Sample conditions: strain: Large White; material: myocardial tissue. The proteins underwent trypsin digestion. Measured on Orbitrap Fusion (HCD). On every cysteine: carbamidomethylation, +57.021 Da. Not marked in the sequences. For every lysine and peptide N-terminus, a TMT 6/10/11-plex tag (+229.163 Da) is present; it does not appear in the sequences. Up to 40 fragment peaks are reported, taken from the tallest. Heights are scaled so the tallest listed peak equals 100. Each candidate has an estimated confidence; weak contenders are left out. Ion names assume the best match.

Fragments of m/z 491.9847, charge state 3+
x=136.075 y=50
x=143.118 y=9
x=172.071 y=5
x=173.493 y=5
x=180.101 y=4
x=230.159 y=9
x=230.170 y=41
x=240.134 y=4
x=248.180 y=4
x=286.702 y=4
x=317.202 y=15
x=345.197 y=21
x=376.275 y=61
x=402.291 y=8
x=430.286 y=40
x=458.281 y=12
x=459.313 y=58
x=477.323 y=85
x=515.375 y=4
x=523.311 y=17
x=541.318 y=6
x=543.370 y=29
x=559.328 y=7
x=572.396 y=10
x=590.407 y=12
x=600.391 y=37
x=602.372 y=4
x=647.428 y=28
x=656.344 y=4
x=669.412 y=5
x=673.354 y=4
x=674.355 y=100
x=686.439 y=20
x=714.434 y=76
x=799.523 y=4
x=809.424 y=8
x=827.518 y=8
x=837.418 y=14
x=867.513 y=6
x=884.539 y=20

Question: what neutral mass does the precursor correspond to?
The neutral mass is 1472.932 Da, from (m/z − 1.00728) × 3.

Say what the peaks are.
  376.275 y1 +K
  477.323 y2 +T
  590.407 y3 +I
  647.428 y4 +G
  317.202 b1 +S
  430.286 b2 +L
  543.370 b3 +L
  600.391 b4 +G
  714.434 b5 +N
  827.518 b6 +L
  884.539 b7 +G
  459.313 y2-H2O
  230.159 y2-H2O++
  572.396 y3-H2O
  286.702 y3-H2O++
  867.513 b7-NH3
  402.291 a2
  515.375 a3
  686.439 a5
  799.523 a6
  172.071 int(GN)
  230.170 whole tag

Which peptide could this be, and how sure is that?
SLLGNLGITK
Assignment confidence: very high

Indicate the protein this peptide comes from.
Alpha-1-antitrypsin (SERPINA1, P50447), residues 328 to 337; it is shared, with other genes numbering 5.

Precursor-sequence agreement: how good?
Against the calculated m/z of 491.9850, the error is -0.6 ppm.

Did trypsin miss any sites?
No missed cleavages.

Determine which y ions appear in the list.
y1, y2, y3 and y4.